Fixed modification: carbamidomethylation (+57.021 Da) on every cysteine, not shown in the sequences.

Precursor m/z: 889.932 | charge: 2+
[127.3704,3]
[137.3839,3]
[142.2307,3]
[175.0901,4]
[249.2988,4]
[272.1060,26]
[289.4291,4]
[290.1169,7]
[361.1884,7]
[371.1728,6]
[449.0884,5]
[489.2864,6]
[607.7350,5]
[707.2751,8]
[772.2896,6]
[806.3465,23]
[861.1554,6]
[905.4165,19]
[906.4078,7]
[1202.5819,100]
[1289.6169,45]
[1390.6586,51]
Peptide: MASVTSPSLVVECGGER
Conf.: 0.90
PTMs: only the fixed ones
Share of listed intensity explained: 83%
Cleavages seen: 7 of 16
Source protein: Myoferlin (Myof, Q69ZN7)
Position in protein: 1308-1324
Observed mass: 1777.849 Da
Cleavage: one end was not made by the enzyme
Stretches of unproven order: M1-S3, P7-L9, E12-R17
Labelled peaks: y6 = 707.2751, y7 = 806.3465, y8 = 905.4165, y11 = 1202.5819, y12 = 1289.6169, y13 = 1390.6586, b3 = 290.1169, b3-H2O = 272.1060, b4-H2O = 371.1728, a2 = 175.0901

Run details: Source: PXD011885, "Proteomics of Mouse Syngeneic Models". The origin of the sample is Mus musculus. Sample conditions: strain: EMT6; tumor type: breast cancer; extract: membrane-enriched fraction. Protein cleavage by trypsin. The fragmentation method was HCD, and the measurements were made on Q Exactive.